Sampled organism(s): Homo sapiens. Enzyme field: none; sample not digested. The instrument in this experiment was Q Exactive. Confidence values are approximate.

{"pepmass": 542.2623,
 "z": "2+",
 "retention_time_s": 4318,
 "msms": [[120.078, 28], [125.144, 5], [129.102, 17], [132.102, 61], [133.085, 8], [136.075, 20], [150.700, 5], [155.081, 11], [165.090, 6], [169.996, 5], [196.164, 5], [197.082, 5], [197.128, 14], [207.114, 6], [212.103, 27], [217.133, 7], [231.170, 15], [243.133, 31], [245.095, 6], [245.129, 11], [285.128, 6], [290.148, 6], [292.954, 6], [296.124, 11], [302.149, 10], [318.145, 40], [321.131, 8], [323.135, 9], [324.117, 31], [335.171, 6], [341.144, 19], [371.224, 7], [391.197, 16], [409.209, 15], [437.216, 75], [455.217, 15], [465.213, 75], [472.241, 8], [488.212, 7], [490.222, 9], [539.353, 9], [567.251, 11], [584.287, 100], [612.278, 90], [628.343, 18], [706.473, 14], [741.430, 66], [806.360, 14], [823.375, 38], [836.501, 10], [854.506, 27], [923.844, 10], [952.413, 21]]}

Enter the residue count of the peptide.
Length: 9 residues.

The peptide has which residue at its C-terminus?
Leucine or isoleucine, written L/I.

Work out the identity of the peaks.
120.078: imm. F, 132.102: y1, 136.075: imm. Y, 217.133: a2, 243.133: y2-H2O, 245.129: b2, 302.149: b3, 318.145: internal PGY, 323.135: internal PNE-H2O, 341.144: internal PNE, 437.216: a4, 455.217: y4-NH3, 465.213: b4, 472.241: y4, 488.212: internal FPNE, 584.287: a5, 612.278: b5, 806.360: b7-NH3, 823.375: b7, 952.413: b8

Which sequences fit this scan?
FPGYFPNEL
Posterior probability: 0.98